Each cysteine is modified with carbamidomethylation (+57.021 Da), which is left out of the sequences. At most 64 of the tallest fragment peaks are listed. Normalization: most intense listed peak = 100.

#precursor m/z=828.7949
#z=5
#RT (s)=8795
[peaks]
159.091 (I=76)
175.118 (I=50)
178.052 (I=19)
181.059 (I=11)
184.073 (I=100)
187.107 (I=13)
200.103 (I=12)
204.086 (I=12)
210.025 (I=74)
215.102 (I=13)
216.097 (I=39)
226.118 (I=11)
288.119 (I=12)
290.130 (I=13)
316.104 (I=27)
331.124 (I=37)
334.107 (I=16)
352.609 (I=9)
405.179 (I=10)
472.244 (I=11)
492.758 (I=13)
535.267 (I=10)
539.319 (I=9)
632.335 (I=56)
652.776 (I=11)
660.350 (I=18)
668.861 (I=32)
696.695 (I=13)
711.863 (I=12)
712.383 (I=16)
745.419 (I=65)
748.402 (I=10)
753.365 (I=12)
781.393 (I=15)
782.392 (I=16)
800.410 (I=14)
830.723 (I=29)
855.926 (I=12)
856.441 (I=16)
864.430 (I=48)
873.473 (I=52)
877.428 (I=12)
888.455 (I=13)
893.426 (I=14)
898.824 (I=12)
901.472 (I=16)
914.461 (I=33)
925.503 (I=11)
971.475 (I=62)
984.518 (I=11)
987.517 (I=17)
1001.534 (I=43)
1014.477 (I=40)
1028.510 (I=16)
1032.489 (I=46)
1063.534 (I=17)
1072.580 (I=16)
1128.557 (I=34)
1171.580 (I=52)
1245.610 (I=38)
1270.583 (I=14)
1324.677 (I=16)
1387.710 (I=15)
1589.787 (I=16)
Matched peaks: 159.091: immonium W | 745.419: y6 | 632.335: y5 | 873.473: y7 | 175.118: y1 | 1032.489: b9 | 1001.534: y8 | 1014.477: b9-H2O | 216.097: b2 | 1245.610: y22^2 | 331.124: b3 | 1128.557: y20^2 | 914.461: y16^2 | 830.723: y22^3 | 334.107: internal-MSD | 1028.510: y18^2 | 856.441: y7-NH3 | 782.392: b7-H2O | 1589.787: y14 | 1072.580: y9 | 901.472: b8 | 1387.710: y12 | 800.410: b7 | 187.107: internal-DV-CO | 215.102: internal-DV | 492.758: y8-NH3^2 | 200.103: internal-AQ | 288.119: internal-SEA | 984.518: y8-NH3
Peptide matches:
#1 SQDVEKLTMWMSDVFSEAIS[Formyl]THAMSDIAQQIEEAKR (prob. 35%)
#2 other (prob. 65%)

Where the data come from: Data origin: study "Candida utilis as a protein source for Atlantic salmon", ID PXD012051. Source organism: Salmo salar. Conditions of this sample: material: blood plasma. The protease used was trypsin. Mass spectrometer: Q Exactive.